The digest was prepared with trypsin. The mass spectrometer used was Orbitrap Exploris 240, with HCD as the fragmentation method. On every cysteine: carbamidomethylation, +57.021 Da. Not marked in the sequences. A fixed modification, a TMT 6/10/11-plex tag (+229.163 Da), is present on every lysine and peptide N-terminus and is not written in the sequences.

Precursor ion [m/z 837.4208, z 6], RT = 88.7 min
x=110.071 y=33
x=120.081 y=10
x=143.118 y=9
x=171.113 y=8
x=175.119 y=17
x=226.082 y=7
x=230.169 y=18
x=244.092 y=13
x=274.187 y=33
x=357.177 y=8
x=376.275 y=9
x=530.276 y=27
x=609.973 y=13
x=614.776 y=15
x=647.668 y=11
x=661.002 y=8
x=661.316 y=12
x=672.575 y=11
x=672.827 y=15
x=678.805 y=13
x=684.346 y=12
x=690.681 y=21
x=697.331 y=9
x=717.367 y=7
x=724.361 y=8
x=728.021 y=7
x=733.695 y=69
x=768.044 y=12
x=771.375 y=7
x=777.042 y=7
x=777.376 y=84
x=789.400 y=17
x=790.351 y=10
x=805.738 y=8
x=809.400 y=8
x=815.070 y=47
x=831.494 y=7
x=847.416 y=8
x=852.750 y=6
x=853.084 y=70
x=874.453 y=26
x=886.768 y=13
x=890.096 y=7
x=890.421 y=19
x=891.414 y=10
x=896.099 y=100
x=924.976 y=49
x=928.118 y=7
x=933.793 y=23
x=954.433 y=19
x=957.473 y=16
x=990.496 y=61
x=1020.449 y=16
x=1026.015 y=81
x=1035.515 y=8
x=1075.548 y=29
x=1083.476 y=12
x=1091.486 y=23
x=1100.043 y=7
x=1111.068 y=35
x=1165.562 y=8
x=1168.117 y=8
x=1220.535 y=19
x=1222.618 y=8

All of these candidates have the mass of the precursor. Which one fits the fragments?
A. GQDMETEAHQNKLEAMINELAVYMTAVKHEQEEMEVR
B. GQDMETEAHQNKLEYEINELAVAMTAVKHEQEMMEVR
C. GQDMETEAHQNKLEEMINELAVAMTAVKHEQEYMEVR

C, GQDMETEAHQNKLEEMINELAVAMTAVKHEQEYMEVR. Count of matched b and y ions: 14 for A, 14 for B and 35 for C.

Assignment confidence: 0.99
What each peak is:
110.071,immonium H
143.118,int AV-CO
171.113,int AV
175.119,y1
230.169,tag ion
244.092,int QD
274.187,y2
357.177,int INE
530.276,b3
609.973,b12^3
614.776,b9^2
647.668,b13^3
661.316,b4
678.805,b10^2
684.346,y15^3
690.681,b14^3
697.331,y5
717.367,y16^3
733.695,b15^3
777.376,b16^3
789.400,y10^2
815.070,b17^3
853.084,b18^3
874.453,y12^2
891.414,b6
896.099,b19^3
924.976,y13^2
933.793,b20^3
954.433,y7
957.473,b21^3
990.496,y14^2
1020.449,b7
1026.015,y15^2
1035.515,b14^2
1075.548,y16^2
1083.476,y8
1091.486,b8
1100.043,b15^2
1111.068,y17^2
1165.562,b16^2
1220.535,y9